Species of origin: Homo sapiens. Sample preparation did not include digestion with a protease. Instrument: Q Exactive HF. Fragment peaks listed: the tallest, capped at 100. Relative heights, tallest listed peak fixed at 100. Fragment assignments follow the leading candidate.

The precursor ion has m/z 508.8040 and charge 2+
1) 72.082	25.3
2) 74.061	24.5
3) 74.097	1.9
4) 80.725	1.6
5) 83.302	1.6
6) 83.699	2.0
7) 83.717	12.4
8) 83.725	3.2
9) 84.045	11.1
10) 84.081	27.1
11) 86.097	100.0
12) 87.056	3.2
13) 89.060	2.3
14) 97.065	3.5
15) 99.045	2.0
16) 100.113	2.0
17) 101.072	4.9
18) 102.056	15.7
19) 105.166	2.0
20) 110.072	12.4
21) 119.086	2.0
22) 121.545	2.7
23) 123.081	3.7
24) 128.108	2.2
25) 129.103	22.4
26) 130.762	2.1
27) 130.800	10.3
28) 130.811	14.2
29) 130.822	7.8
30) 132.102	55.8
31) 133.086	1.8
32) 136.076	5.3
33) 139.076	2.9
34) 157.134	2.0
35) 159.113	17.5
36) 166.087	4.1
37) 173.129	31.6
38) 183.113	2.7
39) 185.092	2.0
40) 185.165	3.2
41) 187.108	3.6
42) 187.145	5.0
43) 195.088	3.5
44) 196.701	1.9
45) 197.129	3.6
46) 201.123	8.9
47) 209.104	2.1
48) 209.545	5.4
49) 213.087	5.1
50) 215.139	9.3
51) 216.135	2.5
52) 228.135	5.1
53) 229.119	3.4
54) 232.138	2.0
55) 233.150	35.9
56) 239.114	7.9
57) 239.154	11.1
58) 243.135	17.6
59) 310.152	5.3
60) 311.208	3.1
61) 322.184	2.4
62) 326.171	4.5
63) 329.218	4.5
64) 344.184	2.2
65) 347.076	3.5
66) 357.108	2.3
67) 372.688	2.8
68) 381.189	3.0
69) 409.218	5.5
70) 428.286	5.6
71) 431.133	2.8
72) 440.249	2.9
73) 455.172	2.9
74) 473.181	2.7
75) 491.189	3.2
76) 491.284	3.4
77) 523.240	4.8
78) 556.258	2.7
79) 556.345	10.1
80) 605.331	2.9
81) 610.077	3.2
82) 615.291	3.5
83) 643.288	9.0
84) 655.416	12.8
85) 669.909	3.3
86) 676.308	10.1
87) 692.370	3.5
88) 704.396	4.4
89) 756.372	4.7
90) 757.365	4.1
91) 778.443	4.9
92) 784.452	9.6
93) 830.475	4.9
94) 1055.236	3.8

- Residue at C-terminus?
  L/I = leucine or isoleucine.

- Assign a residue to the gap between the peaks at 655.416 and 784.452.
  The difference is 129.036, which corresponds to glutamate (E), residue mass 129.043.

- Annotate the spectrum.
  y1 +L = 132.10, y2 +T = 233.15, b2 +KS = 216.14, b3 +I = 329.22, b4 +V = 428.29, b5 +Q = 556.35, b6 +V = 655.42, b7 +E = 784.45, y2-18 = 215.14, y3-18 = 344.18, b3-18 = 311.21, Imm-V = 72.08, Imm-T = 74.06, Imm-E-18 = 84.05, Imm-K-17 = 84.08, Imm-L/I = 86.10, Imm-Q = 101.07, Imm-E = 102.06

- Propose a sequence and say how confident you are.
  KSIVQVETL
Confidence in the match: 99%

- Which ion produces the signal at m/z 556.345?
  m/z: 556.345 | Ion: b5 | Description: the first 5 residues (KSIVQ), charge 1+

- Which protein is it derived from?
  Transmembrane and coiled-coil domain-containing protein 3 (TMCO3, Q6UWJ1), residues 315 to 323.

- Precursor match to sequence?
  +2.1 ppm, based on a calculated m/z of 508.8030.